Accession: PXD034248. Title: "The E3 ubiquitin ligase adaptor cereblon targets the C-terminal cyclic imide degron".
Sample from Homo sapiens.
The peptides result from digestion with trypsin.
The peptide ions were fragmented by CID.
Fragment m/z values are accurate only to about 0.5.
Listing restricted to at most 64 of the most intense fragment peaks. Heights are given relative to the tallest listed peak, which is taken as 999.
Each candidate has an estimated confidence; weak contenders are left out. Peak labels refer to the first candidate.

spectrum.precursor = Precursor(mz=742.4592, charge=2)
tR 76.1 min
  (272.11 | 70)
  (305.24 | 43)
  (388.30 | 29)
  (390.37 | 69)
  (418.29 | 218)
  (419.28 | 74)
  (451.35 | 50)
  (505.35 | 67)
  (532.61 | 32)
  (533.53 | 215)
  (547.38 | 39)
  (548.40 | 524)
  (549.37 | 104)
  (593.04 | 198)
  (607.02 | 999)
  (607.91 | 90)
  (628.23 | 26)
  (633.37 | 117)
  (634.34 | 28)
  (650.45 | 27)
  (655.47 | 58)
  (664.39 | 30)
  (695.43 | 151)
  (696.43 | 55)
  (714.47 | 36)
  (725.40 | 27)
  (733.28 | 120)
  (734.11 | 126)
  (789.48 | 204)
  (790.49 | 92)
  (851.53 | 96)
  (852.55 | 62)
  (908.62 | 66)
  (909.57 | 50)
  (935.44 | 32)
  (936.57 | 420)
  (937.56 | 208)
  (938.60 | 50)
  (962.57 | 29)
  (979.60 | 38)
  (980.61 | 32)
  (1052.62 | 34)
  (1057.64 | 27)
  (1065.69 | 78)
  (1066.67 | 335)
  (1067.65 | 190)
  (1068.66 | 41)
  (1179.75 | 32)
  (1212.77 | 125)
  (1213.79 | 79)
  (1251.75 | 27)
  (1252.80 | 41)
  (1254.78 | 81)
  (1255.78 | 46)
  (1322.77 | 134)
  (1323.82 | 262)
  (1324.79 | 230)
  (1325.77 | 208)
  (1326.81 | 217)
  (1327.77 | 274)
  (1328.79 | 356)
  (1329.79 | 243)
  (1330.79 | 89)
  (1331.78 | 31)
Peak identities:
| m/z | ion |
|---|---|
| 390.37 | a(1) |
| 418.29 | b(1) |
| 419.28 | b(1) iso1 |
| 451.35 | y(1) |
| 505.35 | b(2) |
| 548.40 | y(2) |
| 549.37 | y(2) iso1 |
| 633.37 | b(3) |
| 634.34 | b(3) iso1 |
| 695.43 | y(3) |
| 696.43 | y(3) iso1 |
| 733.28 | p-H2O++ |
| 789.48 | b(4) |
| 790.49 | b(4) iso1 |
| 851.53 | y(4) |
| 852.55 | y(4) iso1 |
| 908.62 | a(5) |
| 936.57 | b(5) |
| 937.56 | b(5) iso1 |
| 962.57 | y(5)-NH3 |
| 979.60 | y(5) |
| 1066.67 | y(6) |
| 1067.65 | y(6) iso1 |
Best match: (tmtpro)-LSQRFPK(tmtpro) [strong]
PTMs: a TMTpro tag on the N-terminus and a TMTpro tag on K7 | Chemical formula: C56[13C]14H116N14[15N]4O16 | Theoretical neutral mass: 1482.9168 Da | Precursor mass error: -8.7 ppm | Share of listed intensity explained: 41% | Bond coverage: 6 of 6 | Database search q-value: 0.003